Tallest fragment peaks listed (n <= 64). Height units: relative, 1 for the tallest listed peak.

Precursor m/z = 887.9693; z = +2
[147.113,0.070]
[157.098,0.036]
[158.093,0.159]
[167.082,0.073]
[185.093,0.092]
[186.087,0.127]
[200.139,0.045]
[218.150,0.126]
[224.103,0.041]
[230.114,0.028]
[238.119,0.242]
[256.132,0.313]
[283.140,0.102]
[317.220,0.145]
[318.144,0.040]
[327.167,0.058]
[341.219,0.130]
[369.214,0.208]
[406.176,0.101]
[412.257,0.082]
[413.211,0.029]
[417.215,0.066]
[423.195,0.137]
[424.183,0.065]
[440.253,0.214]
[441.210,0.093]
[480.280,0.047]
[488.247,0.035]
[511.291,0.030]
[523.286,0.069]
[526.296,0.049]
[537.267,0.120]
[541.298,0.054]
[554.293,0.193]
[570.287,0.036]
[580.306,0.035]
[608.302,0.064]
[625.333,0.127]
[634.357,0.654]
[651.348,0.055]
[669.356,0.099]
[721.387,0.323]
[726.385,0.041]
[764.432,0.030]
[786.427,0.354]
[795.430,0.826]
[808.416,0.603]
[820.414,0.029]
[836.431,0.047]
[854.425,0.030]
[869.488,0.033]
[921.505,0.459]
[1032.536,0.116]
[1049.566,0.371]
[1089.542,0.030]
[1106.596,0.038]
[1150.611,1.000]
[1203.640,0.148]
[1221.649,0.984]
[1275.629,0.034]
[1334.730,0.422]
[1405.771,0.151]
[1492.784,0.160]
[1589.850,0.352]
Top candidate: NAPSALATQLSSPGYVAK (confident, 99%)
Intensity explained: 85% | Order not shown by the fragments: N1-A2, P13-G14
Peak assignments: 147.113 is y1 | 157.098 is internal PS-CO | 158.093 is a2 | 167.082 is internal PS-H2O | 185.093 is internal PS | 186.087 is b2 | 200.139 is y2-H2O | 218.150 is y2 | 230.114 is internal TQ | 283.140 is b3 | 317.220 is y3 | 318.144 is internal PGY | 327.167 is internal APSA | 369.214 is internal PSAL | 417.215 is internal PGYV | 423.195 is b5-H2O | 424.183 is b5-NH3 | 440.253 is internal PSALA | 441.210 is b5 | 480.280 is y4 | 488.247 is internal PGYVA | 526.296 is a6 | 537.267 is b6-NH3 | 541.298 is internal PSALAT | 554.293 is b6 | 608.302 is b7-NH3 | 625.333 is b7 | 634.357 is y6 | 721.387 is y7 | 726.385 is b8 | 786.427 is y16-H2O²⁺ | 795.430 is y16²⁺ | 808.416 is y8 | 836.431 is b9-H2O | 921.505 is y9 | 1032.536 is y10-NH3 | 1049.566 is y10 | 1150.611 is y11 | 1203.640 is y12-H2O | 1221.649 is y12 | 1334.730 is y13 | 1405.771 is y14 | 1589.850 is y16

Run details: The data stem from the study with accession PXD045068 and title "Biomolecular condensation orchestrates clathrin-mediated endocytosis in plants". Source species: Arabidopsis thaliana. Sample details: strain: PSB-D; material: cell suspension culture. Protease used: trypsin. Spectrometer: Q Exactive.